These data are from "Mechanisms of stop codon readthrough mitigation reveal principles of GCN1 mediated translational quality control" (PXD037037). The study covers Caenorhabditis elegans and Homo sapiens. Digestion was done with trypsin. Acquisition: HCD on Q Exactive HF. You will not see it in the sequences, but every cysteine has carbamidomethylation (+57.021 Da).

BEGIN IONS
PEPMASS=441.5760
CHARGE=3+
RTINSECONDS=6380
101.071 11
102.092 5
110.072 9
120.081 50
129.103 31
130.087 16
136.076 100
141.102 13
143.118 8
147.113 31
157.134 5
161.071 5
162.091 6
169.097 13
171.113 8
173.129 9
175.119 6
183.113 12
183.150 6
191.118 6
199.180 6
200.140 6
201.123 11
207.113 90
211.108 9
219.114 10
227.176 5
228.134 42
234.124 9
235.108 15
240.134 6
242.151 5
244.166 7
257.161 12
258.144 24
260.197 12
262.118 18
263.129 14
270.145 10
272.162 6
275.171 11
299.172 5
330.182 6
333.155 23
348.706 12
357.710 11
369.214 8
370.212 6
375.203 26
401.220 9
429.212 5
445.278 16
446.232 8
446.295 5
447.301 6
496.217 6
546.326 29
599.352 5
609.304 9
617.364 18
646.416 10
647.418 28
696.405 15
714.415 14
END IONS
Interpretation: LNFAYPATGLQK
Reliability: 99%
Elemental formula: C62H95N15O17
Theoretical neutral mass: 1321.7030 Da
Error: +2.4 ppm
Matched intensity: 78%
Bond coverage: 8 of 11
From protein: Small ribosomal subunit protein eS6 (rps-6, Q9NEN6)
Location: 3-14
Residues the ladder does not order: L1-N2, A4-Y5, G9-L10
Peak labels:
101.07 Q immonium
120.08 F immonium
129.10 y1-H2O
130.09 y1-NH3
136.08 Y immonium
141.10 int(PA-CO)
143.12 int(GL-CO)
147.11 y1
169.10 int(PA)
171.11 int(GL)
191.12 int(FA-CO)
200.14 a2
207.11 int(AY-CO)
211.11 b2-NH3
219.11 int(FA)
228.13 b2
234.12 int(NF-CO)
235.11 int(AY)
242.15 int(LQ)
257.16 y2-H2O
258.14 y2-NH3
262.12 int(NF)
270.15 int(PAT)
272.16 int(TGL)
275.17 y2
299.17 int(GLQ)
333.16 int(NFA)
348.71 y7-H2O++
357.71 y7++
375.20 b3
429.21 b4-NH3
445.28 y4
496.22 int(NFAY)
546.33 y5
599.35 y6-H2O
609.30 b5
617.36 y6
696.41 y7-H2O
714.42 y7